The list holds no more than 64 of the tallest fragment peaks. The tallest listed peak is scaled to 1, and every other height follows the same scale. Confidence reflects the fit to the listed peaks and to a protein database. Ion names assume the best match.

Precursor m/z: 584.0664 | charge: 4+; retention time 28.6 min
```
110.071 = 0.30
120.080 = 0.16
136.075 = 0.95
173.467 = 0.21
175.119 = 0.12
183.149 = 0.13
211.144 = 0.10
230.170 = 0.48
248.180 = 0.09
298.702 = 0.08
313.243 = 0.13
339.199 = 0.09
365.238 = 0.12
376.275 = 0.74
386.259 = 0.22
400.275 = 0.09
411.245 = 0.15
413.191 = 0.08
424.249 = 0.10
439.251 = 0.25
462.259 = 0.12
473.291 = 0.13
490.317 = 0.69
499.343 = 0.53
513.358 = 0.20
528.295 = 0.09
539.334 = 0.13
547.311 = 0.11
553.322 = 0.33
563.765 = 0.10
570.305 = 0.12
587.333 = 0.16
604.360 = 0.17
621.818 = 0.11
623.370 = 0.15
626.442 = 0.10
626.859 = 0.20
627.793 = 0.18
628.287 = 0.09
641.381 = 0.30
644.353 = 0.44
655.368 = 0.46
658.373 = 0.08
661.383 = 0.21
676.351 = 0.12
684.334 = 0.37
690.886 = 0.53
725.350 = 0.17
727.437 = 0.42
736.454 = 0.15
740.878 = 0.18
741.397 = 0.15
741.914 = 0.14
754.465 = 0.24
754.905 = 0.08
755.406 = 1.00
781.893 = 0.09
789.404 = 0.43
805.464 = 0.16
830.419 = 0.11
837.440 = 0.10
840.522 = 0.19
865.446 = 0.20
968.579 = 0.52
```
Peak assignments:
110.071: immonium H
120.080: immonium F
136.075: immonium Y
183.149: int(LP-CO)
211.144: int(LP)
230.170: tag ion
376.275: y1
386.259: b2
413.191: int(QHF)
473.291: y2-NH3
490.317: y2
499.343: b3
553.322: b8 2+
587.333: y3-NH3
604.360: y3
626.859: b9 2+
644.353: y4-NH3
655.368: b10 2+
661.383: y4
690.886: b11 2+
727.437: b5
755.406: b12 2+
840.522: b6
865.446: b14 2+
968.579: b7
Possible peptides:
- (tmt)-GVLPMIQHFGAEYGNNK(tmt) - very strong, 99%
Modified residues: a TMT 6/10/11-plex tag on the N-terminus and a TMT 6/10/11-plex tag on K17 | Chemical formula: C100[13C]8H167N25[15N]2O28S | Monoisotopic mass: 2332.2404 Da | Bond coverage: 14 of 16 | Protein's organism: Chaetomium thermophilum | Measured neutral mass: 2332.236 Da | Stretches of unproven order: G1-V2, P4-M5

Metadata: Source species: Thermochaetoides thermophila. The digest was prepared with trypsin. Mass spectrometer: Q Exactive Plus. Fragmentation method: HCD.